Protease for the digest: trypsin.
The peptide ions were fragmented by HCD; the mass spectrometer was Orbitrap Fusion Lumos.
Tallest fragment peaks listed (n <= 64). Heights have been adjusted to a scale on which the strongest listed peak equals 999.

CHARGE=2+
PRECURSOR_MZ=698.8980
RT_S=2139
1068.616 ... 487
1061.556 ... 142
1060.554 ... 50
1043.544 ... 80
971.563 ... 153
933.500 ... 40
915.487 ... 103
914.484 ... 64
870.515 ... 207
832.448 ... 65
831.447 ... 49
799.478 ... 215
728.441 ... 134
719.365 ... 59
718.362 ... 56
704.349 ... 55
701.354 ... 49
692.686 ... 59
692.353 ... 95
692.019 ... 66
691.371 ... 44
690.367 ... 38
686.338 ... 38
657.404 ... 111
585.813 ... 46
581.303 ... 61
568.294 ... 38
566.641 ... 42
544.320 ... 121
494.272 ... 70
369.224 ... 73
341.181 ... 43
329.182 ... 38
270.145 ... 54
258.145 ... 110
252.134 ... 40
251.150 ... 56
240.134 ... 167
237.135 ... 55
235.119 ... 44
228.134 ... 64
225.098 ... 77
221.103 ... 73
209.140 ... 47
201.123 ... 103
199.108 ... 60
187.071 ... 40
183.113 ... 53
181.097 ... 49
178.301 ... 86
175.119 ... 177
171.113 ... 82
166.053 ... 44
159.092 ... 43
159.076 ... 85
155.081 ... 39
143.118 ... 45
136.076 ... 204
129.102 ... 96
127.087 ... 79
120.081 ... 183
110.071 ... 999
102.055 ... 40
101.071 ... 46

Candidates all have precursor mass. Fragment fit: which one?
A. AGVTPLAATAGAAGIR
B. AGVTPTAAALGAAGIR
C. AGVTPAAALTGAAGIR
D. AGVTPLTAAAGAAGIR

Pick B, AGVTPTAAALGAAGIR.

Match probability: 0.99
Matched peaks:
a2	101.071
y1	175.119
b3	228.134
int. GVT-H2O	240.134
int. PTA-H2O	252.134
int. GVT	258.145
int. PTA	270.145
b4	329.182
int. PTAA	341.181
y6	544.320
y7	657.404
y8	728.441
y9	799.478
y10	870.515
y11	971.563
y12	1068.616